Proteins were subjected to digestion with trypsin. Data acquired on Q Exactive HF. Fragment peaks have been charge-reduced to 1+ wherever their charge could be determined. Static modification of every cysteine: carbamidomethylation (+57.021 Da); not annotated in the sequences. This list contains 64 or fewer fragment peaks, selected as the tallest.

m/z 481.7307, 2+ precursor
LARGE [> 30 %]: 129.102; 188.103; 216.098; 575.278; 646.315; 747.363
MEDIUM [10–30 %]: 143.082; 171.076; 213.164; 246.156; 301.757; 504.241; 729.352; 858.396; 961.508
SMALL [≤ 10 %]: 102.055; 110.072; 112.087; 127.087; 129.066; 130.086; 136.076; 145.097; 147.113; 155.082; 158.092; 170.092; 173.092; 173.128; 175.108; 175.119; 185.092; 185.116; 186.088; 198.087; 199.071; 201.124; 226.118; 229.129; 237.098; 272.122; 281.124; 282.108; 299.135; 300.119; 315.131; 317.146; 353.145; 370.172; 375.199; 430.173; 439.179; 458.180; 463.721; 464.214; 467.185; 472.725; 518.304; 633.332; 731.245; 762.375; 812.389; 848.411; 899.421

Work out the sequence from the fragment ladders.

The precursor m/z of 481.7307 at charge 2+ translates to a neutral mass of 961.447 Da.

y series from the C-terminal end, starting value H2O + H+ (19.018):
y1 175.119: +156.101 = R
y2 246.156: +71.037 = A
y3 375.199: +129.043 = E
y4 504.241: +129.042 = E
y5 575.278: +71.037 = A
y6 646.315: +71.037 = A
y7 747.363: +101.048 = T
y8 848.411: +101.048 = T
From the last y ion to the whole peptide (MH+): 114.04 = N

b ladder as read from the N-terminus, with a proton (1.007) as the base:
b2 216.098: +215.091 = a gap that fits N + T, or Q + S (order open)
b3 317.146: +101.048 = T

The peptide NTTAAEEAR is the match, with a theoretical mass of 961.446 Da.

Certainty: 99%
Explained peaks: 102.055 = immonium E | 112.087 = immonium R-NH3 | 143.082 = AA internal | 145.097 = TA-CO internal | 155.082 = TA-H2O internal | 158.092 = y1-NH3 | 173.092 = TA internal | 175.119 = y1 | 188.103 = a2 | 198.087 = b2-H2O | 199.071 = b2-NH3 | 216.098 = b2 | 229.129 = y2-NH3 | 246.156 = y2 | 272.122 = AAE internal | 299.135 = b3-H2O | 300.119 = b3-NH3 | 317.146 = b3 | 370.172 = b4-H2O | 375.199 = y3 | 472.725 = p-H2O²⁺ | 504.241 = y4 | 575.278 = y5 | 646.315 = y6 | 729.352 = y7-H2O | 747.363 = y7 | 848.411 = y8